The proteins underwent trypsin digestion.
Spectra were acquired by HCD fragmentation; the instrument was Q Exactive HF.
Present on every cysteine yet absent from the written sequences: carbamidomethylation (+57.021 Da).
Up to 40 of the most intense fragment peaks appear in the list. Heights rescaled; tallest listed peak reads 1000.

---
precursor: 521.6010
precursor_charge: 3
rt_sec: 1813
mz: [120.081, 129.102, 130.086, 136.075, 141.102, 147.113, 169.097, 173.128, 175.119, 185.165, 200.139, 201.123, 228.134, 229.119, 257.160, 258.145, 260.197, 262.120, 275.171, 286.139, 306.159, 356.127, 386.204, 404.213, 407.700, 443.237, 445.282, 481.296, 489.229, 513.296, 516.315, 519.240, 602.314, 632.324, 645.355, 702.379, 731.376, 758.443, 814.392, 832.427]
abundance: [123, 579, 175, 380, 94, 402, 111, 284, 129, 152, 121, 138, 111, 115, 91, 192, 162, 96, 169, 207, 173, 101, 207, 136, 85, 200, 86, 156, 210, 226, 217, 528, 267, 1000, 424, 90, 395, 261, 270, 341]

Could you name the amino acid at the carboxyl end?
K = lysine.

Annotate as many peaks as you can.
- y1-H2O, 129.102
- y1-NH3, 130.086
- y1, 147.113
- TV-CO internal, 173.128
- TV internal, 201.123
- LD internal, 229.119
- y2-H2O, 257.160
- y2-NH3, 258.145
- y2, 275.171
- b3-NH3, 286.139
- y3-H2O, 386.204
- y3, 404.213
- b8-H2O 2+, 407.700
- b5, 489.229
- y4, 519.240
- b6, 602.314
- y5, 632.324
- b8-H2O, 814.392

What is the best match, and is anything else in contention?
SSKGELETVLDEQK, probability 0.99

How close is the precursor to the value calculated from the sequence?
Theory gives m/z 521.6018; the error is then -1.5 ppm.

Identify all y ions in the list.
y1, y2, y3, y4 and y5.

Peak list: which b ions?
b5 and b6.

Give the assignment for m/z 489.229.
The peak at m/z 489.229 is b5: the first 5 residues (SSKGE), charge 1+.